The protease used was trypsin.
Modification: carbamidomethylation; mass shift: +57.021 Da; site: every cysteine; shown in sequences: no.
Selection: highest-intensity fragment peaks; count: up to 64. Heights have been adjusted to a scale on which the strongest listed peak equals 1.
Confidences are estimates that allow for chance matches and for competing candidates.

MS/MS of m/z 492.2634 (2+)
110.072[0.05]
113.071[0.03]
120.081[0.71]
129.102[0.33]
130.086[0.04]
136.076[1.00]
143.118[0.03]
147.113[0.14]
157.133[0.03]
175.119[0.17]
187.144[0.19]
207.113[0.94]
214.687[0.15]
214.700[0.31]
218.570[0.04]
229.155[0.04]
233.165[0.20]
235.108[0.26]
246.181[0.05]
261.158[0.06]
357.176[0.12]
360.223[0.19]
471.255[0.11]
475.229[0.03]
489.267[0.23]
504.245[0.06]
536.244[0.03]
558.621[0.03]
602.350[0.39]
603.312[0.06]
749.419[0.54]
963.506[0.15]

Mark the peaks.
  147.113 y1
  246.181 y2
  360.223 y3
  489.267 y4
  602.350 y5
  749.419 y6
  235.108 b2
  129.102 y1-H2O
  130.086 y1-NH3
  229.155 y2-NH3
  471.255 y4-H2O
  207.113 a2
  233.165 internal-FL-CO
  261.158 internal-FL
  357.176 internal-LEN
  504.245 internal-FLEN
  120.081 Imm-F
  136.076 Imm-Y

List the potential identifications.
AYFLENVK
Conf.: 99%
Also possible: none close

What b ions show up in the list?
b2.

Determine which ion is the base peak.
m/z: 136.076 | Ion: Imm-Y | Description: the immonium ion of tyrosine

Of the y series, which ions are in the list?
y1, y2, y3, y4, y5 and y6.

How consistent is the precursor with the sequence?
-0.1 ppm, based on a calculated m/z of 492.2635.